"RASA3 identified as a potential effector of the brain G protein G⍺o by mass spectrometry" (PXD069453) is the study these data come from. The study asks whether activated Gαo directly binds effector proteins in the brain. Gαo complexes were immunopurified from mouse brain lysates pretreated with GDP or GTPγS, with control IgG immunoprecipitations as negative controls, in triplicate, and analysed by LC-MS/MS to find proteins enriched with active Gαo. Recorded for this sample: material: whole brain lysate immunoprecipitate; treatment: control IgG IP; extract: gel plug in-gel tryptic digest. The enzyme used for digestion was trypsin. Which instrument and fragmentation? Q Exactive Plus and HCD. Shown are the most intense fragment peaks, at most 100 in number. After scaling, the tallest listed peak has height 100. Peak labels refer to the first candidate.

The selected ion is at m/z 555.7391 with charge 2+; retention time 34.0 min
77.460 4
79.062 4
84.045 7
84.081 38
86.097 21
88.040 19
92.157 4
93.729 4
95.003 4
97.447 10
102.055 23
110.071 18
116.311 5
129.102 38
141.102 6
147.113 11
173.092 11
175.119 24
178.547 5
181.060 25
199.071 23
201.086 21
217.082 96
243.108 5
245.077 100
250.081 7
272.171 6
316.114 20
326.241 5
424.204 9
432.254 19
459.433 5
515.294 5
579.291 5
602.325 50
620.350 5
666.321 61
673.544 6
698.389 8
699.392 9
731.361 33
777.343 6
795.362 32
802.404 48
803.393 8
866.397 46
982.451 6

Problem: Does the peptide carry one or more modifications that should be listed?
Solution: Yes. On the peptide: oxidation on M6.

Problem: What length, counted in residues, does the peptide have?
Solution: It has 10 residues.

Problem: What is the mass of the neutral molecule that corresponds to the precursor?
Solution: A neutral mass of 1109.464 Da follows from (m/z − 1.00728) × 2.

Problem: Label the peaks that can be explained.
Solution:
y1	175.119
y4	432.254
y5	579.291
y6	666.321
y7	795.362
y8	866.397
b2	245.077
b3	316.114
y5-CH4SO	515.294
y6-CH4SO	602.325
y7-CH4SO	731.361
y7-H2O	777.343
y8-CH4SO	802.404
a1	88.040
a2	217.082
internal EA-CO	173.092
internal EA	201.086
immonium E-H2O	84.045
immonium L/I	86.097
immonium E	102.055

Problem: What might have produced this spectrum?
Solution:
1. DEAESM[+15.9949]SGLR [confident]

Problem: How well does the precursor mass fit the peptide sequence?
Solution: We calculate m/z 555.7402, so the error is -2.0 ppm.

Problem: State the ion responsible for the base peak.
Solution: The peak at m/z 245.077 comes from b2, that is, the first 2 residues (DE), charge 1+.

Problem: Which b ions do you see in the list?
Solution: b2 and b3.

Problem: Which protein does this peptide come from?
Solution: Myosin phosphatase Rho-interacting protein (Mprip, Q5SWZ5), residues 1902 to 1911.